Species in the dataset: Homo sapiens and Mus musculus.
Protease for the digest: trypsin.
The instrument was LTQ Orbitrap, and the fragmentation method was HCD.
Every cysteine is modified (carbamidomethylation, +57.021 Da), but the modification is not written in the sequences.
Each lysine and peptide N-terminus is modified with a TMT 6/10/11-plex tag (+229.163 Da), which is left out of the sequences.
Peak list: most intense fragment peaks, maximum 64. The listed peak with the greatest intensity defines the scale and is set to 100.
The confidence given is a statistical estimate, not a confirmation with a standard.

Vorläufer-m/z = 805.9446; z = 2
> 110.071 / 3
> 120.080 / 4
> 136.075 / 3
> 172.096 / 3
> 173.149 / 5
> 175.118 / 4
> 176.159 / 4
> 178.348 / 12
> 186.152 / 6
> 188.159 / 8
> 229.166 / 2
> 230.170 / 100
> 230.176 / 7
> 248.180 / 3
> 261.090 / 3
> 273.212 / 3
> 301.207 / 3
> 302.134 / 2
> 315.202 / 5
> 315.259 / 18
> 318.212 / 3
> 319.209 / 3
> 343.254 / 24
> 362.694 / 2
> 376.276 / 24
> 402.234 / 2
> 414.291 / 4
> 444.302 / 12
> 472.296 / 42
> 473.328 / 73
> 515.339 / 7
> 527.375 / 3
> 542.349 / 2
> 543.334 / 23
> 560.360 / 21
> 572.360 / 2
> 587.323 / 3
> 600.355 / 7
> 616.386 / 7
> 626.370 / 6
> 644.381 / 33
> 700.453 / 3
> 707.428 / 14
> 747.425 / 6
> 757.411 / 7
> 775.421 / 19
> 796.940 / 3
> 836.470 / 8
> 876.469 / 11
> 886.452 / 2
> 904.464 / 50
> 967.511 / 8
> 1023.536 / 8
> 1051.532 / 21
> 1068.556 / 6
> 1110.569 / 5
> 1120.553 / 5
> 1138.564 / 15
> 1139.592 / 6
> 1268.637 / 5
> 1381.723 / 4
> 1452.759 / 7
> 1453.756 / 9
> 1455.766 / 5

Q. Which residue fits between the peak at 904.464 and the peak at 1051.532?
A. Gap 147.068: phenylalanine (F), residue mass 147.068.

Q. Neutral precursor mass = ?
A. Neutral mass = 2 × (m/z − 1.00728) = 1609.875 Da.

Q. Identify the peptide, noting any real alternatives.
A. LEATMEFSPK
Confidence in the match: firm, 99%
Not ruled out: n/a

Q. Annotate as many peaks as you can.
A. {"120.080": "immonium F", "230.170": "intact tag", "261.090": "internal-ME", "302.134": "internal-EAT", "315.259": "a1", "343.254": "b1", "376.276": "y1", "444.302": "a2", "472.296": "b2", "473.328": "y2", "515.339": "a3", "542.349": "y3-H2O", "543.334": "b3", "560.360": "y3", "616.386": "a4", "626.370": "b4-H2O", "644.381": "b4", "707.428": "y4", "747.425": "a5", "757.411": "b5-H2O", "775.421": "b5", "796.940": "precursor-H2O 2+", "836.470": "y5", "876.469": "a6", "886.452": "b6-H2O", "904.464": "b6", "967.511": "y6", "1023.536": "a7", "1051.532": "b7", "1068.556": "y7", "1110.569": "a8", "1120.553": "b8-H2O", "1138.564": "b8", "1139.592": "y8", "1268.637": "y9"}

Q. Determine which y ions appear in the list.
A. y1, y2, y3, y4, y5, y6, y7, y8 and y9.